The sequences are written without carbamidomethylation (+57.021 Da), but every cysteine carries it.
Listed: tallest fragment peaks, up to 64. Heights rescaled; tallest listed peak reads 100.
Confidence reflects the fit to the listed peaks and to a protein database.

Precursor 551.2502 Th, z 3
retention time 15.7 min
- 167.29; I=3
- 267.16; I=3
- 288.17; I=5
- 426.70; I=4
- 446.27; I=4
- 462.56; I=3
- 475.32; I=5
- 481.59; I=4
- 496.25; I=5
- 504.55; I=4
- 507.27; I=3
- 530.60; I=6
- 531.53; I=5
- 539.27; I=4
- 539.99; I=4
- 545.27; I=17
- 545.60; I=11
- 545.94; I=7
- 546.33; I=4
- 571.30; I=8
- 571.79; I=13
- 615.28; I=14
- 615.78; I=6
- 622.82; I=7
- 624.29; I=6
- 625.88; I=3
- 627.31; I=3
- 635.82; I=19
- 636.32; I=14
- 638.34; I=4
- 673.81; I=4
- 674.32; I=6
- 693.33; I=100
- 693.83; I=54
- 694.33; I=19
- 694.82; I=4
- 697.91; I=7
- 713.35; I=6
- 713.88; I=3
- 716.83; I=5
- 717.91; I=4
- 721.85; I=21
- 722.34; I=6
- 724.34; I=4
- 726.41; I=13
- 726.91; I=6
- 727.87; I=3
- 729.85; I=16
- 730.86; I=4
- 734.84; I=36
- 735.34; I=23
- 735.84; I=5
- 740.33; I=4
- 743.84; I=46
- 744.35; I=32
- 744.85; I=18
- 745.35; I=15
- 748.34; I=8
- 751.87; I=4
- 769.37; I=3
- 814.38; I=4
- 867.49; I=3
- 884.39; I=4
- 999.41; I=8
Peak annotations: 267.16: y2 +TF, 748.34: y13++, 288.17: b3 +GVM, 571.30: b11++, 635.82: b12++ +E, 693.33: b13++ +D, 743.84: b14++ +T, 734.84: b14-H2O++, 545.27: p-H2O+++
Sequence: GVMVSHRSGETEDTF - strong
PTMs: none; Precursor mass error: -1.2 ppm; Cleavages seen: 6 of 14; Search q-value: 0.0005; Stretches of unproven order: G1-V2, V4-T11

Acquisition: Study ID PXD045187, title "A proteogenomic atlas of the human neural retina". The origin of the sample is Homo sapiens. Sample conditions: material: neural retina; clinical group: healthy (no visual impairment). The protease here was chymotrypsin. Instrument used: timsTOF Pro 2. Low-resolution MS/MS; allow 0.5 m/z on fragment masses.